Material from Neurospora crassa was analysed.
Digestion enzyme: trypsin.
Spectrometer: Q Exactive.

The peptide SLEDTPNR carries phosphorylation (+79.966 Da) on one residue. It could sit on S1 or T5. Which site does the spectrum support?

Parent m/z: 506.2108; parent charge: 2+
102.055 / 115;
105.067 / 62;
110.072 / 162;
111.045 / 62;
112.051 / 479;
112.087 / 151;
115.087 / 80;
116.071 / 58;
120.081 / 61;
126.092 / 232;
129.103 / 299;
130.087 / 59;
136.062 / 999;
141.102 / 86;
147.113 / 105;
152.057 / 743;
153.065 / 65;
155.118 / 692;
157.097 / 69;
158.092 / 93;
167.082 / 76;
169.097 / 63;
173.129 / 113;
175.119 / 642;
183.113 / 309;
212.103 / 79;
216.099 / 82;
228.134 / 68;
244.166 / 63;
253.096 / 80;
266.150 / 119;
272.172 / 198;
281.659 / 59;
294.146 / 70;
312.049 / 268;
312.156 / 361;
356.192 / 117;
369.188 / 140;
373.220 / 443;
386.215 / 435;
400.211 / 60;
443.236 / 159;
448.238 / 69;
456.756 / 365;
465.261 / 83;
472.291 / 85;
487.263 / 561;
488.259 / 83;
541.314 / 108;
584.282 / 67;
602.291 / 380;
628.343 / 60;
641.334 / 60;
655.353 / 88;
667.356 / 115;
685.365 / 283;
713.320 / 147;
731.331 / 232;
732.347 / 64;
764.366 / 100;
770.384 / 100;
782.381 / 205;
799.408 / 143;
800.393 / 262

The modification is assigned to S1: S[Phospho]LEDTPNR. The fragment evidence, y4 at 487.263, y5 at 602.291 and y6 at 731.331, agrees with S1 but not with T5.

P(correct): 99%
Ions assigned: 102.055 is immonium E | 112.087 is immonium R-17 | 158.092 is y1-17 | 175.119 is y1 | 183.113 is b2-98 | 253.096 is a2 | 312.156 is b3-98 | 369.188 is y3-17 | 386.215 is y3 | 487.263 is y4 | 584.282 is y5-18 | 602.291 is y5 | 713.320 is y6-18 | 731.331 is y6